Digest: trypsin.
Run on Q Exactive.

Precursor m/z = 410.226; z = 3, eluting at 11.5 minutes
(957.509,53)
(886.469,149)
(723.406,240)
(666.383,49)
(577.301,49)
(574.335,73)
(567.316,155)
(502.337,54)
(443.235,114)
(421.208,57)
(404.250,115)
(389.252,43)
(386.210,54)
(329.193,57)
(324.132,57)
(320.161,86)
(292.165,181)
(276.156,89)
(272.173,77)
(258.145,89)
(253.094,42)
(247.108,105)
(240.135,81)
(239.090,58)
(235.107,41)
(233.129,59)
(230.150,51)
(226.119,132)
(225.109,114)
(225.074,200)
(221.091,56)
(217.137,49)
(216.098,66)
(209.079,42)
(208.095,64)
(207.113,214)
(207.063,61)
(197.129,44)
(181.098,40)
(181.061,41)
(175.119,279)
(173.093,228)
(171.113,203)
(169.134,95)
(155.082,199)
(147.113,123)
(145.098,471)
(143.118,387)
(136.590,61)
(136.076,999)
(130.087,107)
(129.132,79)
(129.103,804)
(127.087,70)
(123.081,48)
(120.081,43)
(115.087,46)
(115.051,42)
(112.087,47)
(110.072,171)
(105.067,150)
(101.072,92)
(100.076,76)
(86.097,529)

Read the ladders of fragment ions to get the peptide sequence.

The precursor sits at m/z 410.226 with charge 3+, so the neutral mass is 1227.656 Da.

Reading from the C-terminal end, the y series starts at water plus a proton (19.018):
y1 147.113: +128.095 = K
y2 276.156: +129.043 = E
y3 404.250: +128.094 = K
y4 567.316: +163.066 = Y
y5 666.383: +99.067 = V
y6 723.406: +57.023 = G
y7 886.469: +163.063 = Y
y8 957.509: +71.040 = A
Subtracting the last y ion from MH+: 271.15 = an unassigned stretch

Combined: [271.15 Da]AYGVYKEK. These steps give only the mass of each gap.

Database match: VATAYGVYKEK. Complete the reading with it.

271.15 Da is VAT, whose residues add up to 271.153.
Peptide mass: 1227.650 Da (calculated).

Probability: 99%
Explained peaks:
- 147.11: y1+
- 276.16: y2+
- 404.25: y3+
- 567.32: y4+
- 666.38: y5+
- 723.41: y6+
- 886.47: y7+
- 957.51: y8+
- 171.11: b2+
- 129.10: y1-H2O+
- 130.09: y1-NH3+
- 258.15: y2-H2O+
- 143.12: a2+
- 320.16: internal-YGV
- 421.21: internal-YKE
- 136.08: imm. Y